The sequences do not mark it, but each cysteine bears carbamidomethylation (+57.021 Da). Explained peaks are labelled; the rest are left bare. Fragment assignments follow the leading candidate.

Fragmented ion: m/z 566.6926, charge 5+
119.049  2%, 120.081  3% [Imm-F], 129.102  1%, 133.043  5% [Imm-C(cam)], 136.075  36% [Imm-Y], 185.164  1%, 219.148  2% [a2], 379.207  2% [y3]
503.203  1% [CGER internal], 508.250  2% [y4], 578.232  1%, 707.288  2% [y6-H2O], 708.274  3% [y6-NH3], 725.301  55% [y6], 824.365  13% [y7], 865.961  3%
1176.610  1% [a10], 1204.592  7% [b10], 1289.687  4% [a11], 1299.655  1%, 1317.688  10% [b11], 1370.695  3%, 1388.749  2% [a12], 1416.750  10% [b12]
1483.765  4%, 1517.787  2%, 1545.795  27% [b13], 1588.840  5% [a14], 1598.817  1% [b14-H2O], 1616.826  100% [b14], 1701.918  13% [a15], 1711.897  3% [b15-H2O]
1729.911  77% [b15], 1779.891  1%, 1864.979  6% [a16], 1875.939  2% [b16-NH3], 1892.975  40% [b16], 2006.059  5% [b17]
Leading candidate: FVKQHLCGPHLVEALYLVCGERGF
Assignment confidence: highly likely, 90%
Formula: C129H197N35O33S2; Calculated monoisotopic mass: 2828.4254 Da; Precursor error: +0.4 ppm; Explained intensity: 96%; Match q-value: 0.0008; Protein: Insulin-1 (Ins1, P01325); Position in protein: 25-48; Neutral mass: 2828.427 Da; Order not fixed by the main ion series: F1-H10, C19-G20, R22-F24

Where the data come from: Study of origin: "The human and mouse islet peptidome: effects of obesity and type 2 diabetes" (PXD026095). The study covers Homo sapiens and Mus musculus. The peptides were measured without protease digestion. Mass spectrometer: Q Exactive.